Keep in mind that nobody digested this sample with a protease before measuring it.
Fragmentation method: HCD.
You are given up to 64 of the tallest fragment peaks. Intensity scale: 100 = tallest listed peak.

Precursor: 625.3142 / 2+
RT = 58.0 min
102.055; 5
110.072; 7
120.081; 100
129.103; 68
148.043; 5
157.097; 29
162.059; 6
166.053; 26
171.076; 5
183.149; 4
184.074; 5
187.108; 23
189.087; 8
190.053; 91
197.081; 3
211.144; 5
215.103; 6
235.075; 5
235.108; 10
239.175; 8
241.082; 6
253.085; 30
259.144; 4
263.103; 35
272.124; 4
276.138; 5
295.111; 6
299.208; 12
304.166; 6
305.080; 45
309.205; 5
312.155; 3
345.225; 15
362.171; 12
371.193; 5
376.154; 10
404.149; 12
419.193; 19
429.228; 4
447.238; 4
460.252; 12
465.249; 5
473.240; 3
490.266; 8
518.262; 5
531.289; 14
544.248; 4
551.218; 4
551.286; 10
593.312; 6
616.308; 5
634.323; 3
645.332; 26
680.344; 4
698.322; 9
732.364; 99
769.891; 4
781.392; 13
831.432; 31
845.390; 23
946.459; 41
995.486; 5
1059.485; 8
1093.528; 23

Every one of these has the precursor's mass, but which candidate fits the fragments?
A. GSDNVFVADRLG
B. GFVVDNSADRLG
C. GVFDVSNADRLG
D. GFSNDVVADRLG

Candidate C: GVFDVSNADRLG.

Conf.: 99%
Peak assignments: 345.225 [y3 +RLG], 460.252 [y4 +D], 531.289 [y5 +A], 645.332 [y6 +N], 732.364 [y7 +S], 831.432 [y8 +V], 946.459 [y9 +D], 1093.528 [y10 +F], 157.097 [b2 +GV], 304.166 [b3 +F], 419.193 [b4 +D], 518.262 [b5 +V], 129.103 [a2], 490.266 [a5], 616.308 [precursor-H2O²⁺], 187.108 [int(VS)], 215.103 [int(DV)], 235.108 [int(FD-CO)], 263.103 [int(FD)], 362.171 [int(VFD)], 120.081 [F immonium]